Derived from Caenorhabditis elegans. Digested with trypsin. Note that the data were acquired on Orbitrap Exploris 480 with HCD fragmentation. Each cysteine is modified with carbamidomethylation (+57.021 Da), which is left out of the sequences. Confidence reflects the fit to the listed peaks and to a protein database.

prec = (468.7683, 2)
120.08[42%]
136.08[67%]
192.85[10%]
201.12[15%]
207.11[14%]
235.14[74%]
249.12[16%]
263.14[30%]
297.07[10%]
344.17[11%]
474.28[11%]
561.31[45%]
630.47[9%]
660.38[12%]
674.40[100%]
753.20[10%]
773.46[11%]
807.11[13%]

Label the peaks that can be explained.
y3 474.28 | y4 561.31 | y5 674.40 | y6 773.46 | b2 263.14 | y2-NH3 344.17 | a2 235.14 | int LS 201.12 | imm(Y) 136.08

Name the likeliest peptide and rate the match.
1. YVLSIWR, high

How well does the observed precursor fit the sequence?
Calc. m/z 468.7687, error -0.9 ppm.

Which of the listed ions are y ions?
y3, y4, y5 and y6.

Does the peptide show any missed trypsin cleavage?
There are none.

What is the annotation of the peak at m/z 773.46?
That peak, m/z 773.46, is y6: the last 6 residues (VLSIWR), charge 1+.